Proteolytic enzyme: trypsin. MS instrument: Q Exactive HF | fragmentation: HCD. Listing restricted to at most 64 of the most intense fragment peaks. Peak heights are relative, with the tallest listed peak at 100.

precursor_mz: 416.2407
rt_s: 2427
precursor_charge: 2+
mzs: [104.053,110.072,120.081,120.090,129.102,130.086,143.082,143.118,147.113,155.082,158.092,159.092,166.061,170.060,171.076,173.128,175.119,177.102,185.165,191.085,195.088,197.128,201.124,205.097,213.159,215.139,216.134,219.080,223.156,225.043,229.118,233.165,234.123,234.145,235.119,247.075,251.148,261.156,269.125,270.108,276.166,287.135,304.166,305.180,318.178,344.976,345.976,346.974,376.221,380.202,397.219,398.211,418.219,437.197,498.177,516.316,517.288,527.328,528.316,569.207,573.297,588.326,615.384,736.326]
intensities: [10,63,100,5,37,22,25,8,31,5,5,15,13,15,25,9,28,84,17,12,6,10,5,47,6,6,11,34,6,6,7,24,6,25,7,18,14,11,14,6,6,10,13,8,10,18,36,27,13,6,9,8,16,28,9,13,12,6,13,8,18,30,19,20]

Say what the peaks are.
imm. F = 120.081; y1-H2O = 129.102; y1-NH3 = 130.086; y1 = 147.113; a2 = 177.102; b2 = 205.097; y2 = 261.156; int. PGN = 269.125; b3 = 304.166; y3 = 318.178; y4-H2O = 397.219; y5 = 528.316

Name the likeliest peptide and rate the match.
GFVIPGNK (95%)

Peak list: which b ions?
b2 and b3.

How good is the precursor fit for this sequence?
The expected m/z is 416.2398, making the error +2.2 ppm.

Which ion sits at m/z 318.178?
m/z 318.178: y3, the last 3 residues (GNK), charge 1+.